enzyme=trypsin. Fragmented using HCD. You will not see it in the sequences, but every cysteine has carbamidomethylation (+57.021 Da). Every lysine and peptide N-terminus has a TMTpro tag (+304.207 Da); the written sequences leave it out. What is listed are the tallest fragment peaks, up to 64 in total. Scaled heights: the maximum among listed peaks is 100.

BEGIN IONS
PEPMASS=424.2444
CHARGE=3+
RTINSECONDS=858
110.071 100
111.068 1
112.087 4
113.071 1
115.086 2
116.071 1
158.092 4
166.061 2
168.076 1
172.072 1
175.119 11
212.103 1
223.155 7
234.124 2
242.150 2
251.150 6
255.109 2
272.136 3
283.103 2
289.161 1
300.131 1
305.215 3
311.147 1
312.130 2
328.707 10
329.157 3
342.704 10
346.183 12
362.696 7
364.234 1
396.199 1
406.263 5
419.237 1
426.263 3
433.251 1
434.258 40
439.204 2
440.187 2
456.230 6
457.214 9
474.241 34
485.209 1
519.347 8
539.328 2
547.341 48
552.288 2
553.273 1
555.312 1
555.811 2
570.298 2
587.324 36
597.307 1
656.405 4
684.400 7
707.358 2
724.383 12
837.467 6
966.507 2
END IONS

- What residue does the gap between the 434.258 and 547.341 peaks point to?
  The separation is 113.083, consistent with leucine or isoleucine (L/I) at residue mass 113.084.

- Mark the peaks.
  175.119 [y1] | 289.161 [y2] | 346.183 [y3] | 474.241 [y4] | 587.324 [y5] | 724.383 [y6] | 362.696 [y6^2+] | 837.467 [y7] | 419.237 [y7^2+] | 434.258 [b1] | 547.341 [b2] | 684.400 [b3] | 342.704 [b3^2+] | 158.092 [y1-17] | 272.136 [y2-17] | 329.157 [y3-17] | 456.230 [y4-18] | 457.214 [y4-17] | 570.298 [y5-17] | 707.358 [y6-17] | 406.263 [a1] | 519.347 [a2] | 656.405 [a3] | 172.072 [GN internal] | 223.155 [LH-28 internal] | 242.150 [IQ internal] | 251.150 [LH internal] | 300.131 [QGN internal] | 364.234 [LHI internal] | 110.071 [Imm-H] | 112.087 [Imm-R-17] | 305.215 [tag ion]

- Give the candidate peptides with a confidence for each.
  - ELHIQGNR - near certain, 99%